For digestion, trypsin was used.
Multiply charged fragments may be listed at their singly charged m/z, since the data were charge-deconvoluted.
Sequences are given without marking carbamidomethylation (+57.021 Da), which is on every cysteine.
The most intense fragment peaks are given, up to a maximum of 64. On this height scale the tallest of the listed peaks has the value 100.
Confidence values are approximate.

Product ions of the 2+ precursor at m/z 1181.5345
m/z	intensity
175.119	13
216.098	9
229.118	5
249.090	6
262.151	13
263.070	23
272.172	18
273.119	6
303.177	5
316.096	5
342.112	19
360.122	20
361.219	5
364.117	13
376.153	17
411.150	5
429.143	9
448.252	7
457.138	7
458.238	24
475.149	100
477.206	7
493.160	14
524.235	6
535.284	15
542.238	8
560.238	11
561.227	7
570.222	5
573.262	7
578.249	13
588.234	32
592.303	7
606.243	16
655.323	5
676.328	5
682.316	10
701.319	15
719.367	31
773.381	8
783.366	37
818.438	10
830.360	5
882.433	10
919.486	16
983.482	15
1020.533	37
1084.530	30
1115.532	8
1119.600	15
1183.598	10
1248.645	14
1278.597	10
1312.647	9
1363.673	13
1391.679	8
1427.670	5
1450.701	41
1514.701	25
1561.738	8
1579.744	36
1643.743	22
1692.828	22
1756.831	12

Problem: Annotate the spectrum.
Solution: 175.119 [y1 +R], 262.151 [y2 +S], 361.219 [y3 +V], 448.252 [y4 +S], 535.284 [y5 +S], 682.316 [y6 +M(+15.99)], 783.366 [y7 +T], 882.433 [y8 +V], 983.482 [y9 +T], 1084.530 [y10 +T], 1183.598 [y11 +V], 592.303 [y11++], 1312.647 [y12 +E], 1427.670 [y13 +D], 1514.701 [y14 +S], 1643.743 [y15 +E], 1756.831 [y16 +L], 493.160 [b4], 606.243 [b5 +L], 719.367 [y7-CH4SO], 818.438 [y8-CH4SO], 919.486 [y9-CH4SO], 1020.533 [y10-CH4SO], 1119.600 [y11-CH4SO], 1248.645 [y12-CH4SO], 1363.673 [y13-CH4SO], 1450.701 [y14-CH4SO], 1579.744 [y15-CH4SO], 1692.828 [y16-CH4SO], 360.122 [b3-H2O], 475.149 [b4-H2O], 588.234 [b5-H2O], 701.319 [b6-H2O], 830.360 [b7-H2O], 578.249 [a5], 229.118 [internal DL], 249.090 [internal TM(+15.99)], 263.070 [internal M(+15.99)D], 364.117 [internal TM(+15.99)D], 376.153 [internal M(+15.99)DL]

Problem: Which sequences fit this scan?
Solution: ETM(+15.99)DLLESDEVTTVTM(+15.99)SSVSR - 99%